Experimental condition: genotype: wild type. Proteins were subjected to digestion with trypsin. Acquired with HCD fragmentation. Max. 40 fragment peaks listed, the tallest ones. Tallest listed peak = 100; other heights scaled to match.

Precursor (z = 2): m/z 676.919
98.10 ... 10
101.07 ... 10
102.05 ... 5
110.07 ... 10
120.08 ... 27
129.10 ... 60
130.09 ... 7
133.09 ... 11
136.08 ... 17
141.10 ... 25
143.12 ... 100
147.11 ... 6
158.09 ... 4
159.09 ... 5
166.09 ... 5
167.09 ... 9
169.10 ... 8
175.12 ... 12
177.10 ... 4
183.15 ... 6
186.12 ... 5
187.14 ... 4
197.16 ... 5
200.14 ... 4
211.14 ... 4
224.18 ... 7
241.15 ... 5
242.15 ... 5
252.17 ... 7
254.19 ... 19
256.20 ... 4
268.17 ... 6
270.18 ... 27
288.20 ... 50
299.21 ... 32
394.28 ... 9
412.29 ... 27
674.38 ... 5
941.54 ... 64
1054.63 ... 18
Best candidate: (cam)-LKLPAVVTADLR [35%]
Identified fragments:
a1: 143.12
y9: 941.54
y2: 288.20
b2: 299.21
b3: 412.29
int(AVV): 270.18
int(PA-CO): 141.10
y10: 1054.63
y1: 175.12
b3-H2O: 394.28
int(PA): 169.10
int(LP-CO): 183.15
int(PAV): 268.17
y6: 674.38
int(LP): 211.14
y1-NH3: 158.09